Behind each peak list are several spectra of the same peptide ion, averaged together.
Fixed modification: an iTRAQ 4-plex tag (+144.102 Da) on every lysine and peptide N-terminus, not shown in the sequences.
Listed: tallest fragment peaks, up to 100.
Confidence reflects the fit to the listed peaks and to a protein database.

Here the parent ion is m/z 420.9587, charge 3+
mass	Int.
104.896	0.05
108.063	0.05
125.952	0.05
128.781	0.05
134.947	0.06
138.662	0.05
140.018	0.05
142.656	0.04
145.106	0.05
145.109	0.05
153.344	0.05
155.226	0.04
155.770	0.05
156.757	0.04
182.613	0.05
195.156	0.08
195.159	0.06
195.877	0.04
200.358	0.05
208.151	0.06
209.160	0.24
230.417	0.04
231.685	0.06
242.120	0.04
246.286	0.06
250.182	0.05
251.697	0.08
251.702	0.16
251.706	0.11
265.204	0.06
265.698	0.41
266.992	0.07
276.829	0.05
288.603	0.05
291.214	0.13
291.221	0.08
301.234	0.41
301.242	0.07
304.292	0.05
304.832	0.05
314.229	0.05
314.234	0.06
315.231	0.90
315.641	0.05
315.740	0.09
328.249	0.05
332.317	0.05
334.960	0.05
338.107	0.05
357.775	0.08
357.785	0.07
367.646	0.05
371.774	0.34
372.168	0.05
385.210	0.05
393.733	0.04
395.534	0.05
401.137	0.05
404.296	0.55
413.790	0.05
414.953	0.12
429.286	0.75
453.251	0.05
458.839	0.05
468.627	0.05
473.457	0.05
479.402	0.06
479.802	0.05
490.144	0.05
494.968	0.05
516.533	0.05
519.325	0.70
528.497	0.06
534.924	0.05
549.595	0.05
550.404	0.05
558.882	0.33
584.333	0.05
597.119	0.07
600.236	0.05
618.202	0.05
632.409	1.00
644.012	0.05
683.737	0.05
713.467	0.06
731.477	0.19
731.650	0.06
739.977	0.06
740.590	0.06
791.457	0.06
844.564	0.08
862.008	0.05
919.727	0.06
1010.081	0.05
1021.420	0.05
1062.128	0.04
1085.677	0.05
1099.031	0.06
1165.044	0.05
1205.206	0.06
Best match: KIVLDLK 99%
Modifications: only the fixed ones | Formula: C51[13C]9H109N12[15N]3O13 | Calculated mass: 1259.8542 Da | Matched intensity: 48%
Labelled peaks: tag ion = 145.109, b2^2+ = 265.698, y1 = 291.214, b3^2+ = 315.231, b4^2+ = 371.774, y2 = 404.296, precursor-H2O^3+ = 414.953, b5^2+ = 429.286, y3 = 519.325, y4 = 632.409, y5-H2O = 713.467, y5 = 731.477, y6 = 844.564

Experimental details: The sample analysed here came from Plasmodium falciparum. Which fragmentation method? HCD.